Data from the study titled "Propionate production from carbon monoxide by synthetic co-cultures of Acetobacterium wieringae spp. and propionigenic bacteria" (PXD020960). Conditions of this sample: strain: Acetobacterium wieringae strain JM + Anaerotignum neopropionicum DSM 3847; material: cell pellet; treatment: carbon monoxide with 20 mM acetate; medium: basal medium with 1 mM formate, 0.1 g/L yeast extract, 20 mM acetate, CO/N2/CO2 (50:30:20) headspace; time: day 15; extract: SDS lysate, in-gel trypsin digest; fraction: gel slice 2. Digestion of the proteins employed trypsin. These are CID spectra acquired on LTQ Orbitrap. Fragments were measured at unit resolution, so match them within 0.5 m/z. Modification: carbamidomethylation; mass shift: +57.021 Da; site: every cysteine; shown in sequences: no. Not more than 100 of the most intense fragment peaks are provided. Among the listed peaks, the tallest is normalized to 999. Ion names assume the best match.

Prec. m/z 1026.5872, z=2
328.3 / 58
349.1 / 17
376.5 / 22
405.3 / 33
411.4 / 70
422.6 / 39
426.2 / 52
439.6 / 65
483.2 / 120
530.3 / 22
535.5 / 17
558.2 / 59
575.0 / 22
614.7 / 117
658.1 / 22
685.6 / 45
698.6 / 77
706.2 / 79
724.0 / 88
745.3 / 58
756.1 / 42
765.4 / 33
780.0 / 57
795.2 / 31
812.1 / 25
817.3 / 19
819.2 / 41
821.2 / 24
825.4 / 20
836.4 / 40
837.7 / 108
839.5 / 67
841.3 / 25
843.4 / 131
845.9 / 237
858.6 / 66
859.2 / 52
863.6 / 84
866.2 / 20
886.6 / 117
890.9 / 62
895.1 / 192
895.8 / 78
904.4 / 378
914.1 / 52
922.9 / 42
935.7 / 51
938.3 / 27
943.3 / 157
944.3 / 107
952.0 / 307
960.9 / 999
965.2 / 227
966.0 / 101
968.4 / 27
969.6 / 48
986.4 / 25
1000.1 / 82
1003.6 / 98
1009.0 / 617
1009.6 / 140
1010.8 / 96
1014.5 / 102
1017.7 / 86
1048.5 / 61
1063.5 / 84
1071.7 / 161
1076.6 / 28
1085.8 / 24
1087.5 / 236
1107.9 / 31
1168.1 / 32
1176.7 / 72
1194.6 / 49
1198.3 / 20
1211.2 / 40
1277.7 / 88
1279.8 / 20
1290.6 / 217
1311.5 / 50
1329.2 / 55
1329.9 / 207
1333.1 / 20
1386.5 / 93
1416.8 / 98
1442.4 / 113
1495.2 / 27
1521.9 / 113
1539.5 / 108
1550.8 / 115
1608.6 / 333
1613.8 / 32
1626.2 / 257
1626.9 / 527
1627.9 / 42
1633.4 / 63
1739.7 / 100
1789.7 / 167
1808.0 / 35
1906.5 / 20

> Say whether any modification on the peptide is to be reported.
No modification to report.

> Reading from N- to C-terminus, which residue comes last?
Leucine or isoleucine, written L/I.

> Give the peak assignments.
1626.9	y16
1087.5	y11
965.2	b9
1290.6	b12-NH3
1329.9	y13
1789.7	b18-H2O
1550.8	b15
1442.4	y14
1521.9	y15-H2O
1739.7	y17
1017.7	precursor-H2O++
1176.7	b11-H2O
858.6	y9
1048.5	b10-H2O
745.3	y8
426.2	b4
1311.5	y13-H2O
1194.6	b11
969.6	y10-NH3
1627.9	y16 isotope
836.4	b8
1808.0	b18
968.4	y10-H2O
986.4	y10
1279.8	a12

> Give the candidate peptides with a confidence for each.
{"QAILSPLLETQIDGATGVLL": "99%"}

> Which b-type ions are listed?
b4, b8, b9, b11, b15 and b18.

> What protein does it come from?
Cell division protein FtsZ (ftsZ, A0A1F2PHG6, Acetobacterium wieringae), residues 243 to 262.

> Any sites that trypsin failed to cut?
None were missed.

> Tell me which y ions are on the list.
y8, y9, y10, y11, y13, y14, y16 and y17.